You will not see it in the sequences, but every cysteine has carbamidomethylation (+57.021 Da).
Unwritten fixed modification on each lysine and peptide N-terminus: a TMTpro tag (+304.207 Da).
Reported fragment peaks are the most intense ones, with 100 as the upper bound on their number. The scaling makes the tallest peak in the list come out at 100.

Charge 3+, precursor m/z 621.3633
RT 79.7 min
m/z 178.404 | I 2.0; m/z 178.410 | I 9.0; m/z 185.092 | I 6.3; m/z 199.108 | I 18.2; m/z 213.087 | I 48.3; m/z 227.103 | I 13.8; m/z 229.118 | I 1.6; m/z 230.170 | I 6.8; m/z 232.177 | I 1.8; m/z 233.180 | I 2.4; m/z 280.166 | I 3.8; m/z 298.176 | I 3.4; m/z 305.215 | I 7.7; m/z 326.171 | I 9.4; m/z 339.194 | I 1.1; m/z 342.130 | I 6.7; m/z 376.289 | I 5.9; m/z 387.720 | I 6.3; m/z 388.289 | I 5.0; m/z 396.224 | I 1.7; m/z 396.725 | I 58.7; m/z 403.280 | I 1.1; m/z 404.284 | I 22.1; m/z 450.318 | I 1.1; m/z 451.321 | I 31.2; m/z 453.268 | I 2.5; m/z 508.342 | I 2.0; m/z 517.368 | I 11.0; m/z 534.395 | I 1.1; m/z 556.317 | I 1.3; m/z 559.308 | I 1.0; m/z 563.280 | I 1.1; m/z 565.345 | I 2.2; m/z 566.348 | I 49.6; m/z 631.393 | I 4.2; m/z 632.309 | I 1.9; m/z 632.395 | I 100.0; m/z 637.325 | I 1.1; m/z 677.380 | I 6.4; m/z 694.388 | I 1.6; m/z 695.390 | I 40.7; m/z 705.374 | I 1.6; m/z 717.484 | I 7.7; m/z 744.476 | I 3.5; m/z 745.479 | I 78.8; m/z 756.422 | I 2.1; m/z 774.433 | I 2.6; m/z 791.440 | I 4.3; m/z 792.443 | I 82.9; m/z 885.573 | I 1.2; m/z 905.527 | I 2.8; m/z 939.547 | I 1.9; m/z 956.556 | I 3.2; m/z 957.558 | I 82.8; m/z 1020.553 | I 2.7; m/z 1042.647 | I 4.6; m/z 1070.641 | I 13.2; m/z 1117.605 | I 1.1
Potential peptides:
  VLDLPDLPEDK: 99%
Modifications: only the fixed ones
Elemental formula: C72[13C]14H142N14[15N]4O26
Precursor mass error: -0.7 ppm
Explained intensity: 91%
Taxon: Homo sapiens
Measured neutral mass: 1861.068 Da
Annotation: 451.321 = y1; 566.348 = y2; 695.390 = y3; 792.443 = y4; 396.725 = y4^2; 905.527 = y5; 453.268 = y5^2; 1020.553 = y6; 1117.605 = y7; 559.308 = y7^2; 404.284 = b1; 517.368 = b2; 632.395 = b3; 745.479 = b4; 957.558 = b6; 1070.641 = b7; 677.380 = y3-H2O; 339.194 = y3-H2O^2; 774.433 = y4-H2O; 387.720 = y4-H2O^2; 939.547 = b6-H2O; 376.289 = a1; 717.484 = a4; 1042.647 = a7; 185.092 = int PD-CO; 199.108 = int PE-CO; 213.087 = int PD; 227.103 = int PE; 229.118 = int LD; 326.171 = int DLP; 342.130 = int PED; 305.215 = whole tag

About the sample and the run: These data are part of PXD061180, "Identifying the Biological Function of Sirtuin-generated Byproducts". The sample analysed here came from Homo sapiens. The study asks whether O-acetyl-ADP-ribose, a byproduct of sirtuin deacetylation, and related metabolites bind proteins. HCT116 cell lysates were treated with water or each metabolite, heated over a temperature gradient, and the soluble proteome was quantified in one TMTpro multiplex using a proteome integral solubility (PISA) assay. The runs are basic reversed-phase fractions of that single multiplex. Recorded for this sample: strain: HCT116; material: cell lysate; extract: soluble fraction after 48-58 °C heat gradient; multiplexed treatments: water control, O-acetyl-ADP-ribose, ADP-ribose, nicotinamide, NAD, AMP (1 mM each). enzyme=trypsin. Acquired on Orbitrap Fusion Lumos with HCD.